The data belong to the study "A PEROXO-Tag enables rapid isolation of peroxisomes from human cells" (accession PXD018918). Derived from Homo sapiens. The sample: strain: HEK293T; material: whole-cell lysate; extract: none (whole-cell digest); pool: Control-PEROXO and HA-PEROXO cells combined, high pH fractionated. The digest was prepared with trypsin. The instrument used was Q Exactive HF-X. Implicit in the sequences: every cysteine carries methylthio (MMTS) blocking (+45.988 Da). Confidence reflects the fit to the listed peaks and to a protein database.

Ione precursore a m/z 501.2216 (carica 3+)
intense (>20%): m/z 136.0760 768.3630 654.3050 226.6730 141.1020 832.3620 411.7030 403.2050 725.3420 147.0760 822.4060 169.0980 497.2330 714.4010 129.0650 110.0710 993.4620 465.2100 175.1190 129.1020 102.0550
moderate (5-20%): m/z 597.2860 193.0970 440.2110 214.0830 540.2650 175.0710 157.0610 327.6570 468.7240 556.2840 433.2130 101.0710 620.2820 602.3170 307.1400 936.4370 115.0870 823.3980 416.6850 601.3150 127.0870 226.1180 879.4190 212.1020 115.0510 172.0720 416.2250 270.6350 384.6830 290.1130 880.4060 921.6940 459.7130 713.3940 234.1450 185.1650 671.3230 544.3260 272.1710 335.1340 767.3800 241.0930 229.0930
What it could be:
* SSGGGYGGGPAGGHGGNR, confident, 99%
Elemental formula: C59H88N24O23 | Bonds covered: 11 of 17 | Neutral mass: 1500.643 Da | Residues the ladder does not order: G3-Y6, G15-N17
Annotated peaks: 101.0710 internal-AG-CO, 110.0710 H immonium, 115.0510 internal-GG, 129.0650 internal-AG, 136.0760 Y immonium, 141.1020 internal-PA-CO, 147.0760 a2, 157.0610 b2-H2O, 169.0980 internal-PA, 172.0720 internal-GN, 175.0710 b2, 175.1190 y1, 212.1020 internal-GGP, 214.0830 b3-H2O, 226.1180 internal-GPA, 229.0930 internal-GGN, 270.6350 y5^2+, 327.6570 y7^2+, 335.1340 internal-GGGY, 403.2050 y4, 411.7030 y9^2+, 440.2110 y10^2+, 468.7240 y11^2+, 497.2330 y12^2+, 540.2650 y5, 597.2860 y6, 654.3050 y7, 725.3420 y8, 822.4060 y9, 879.4190 y10, 936.4370 y11, 993.4620 y12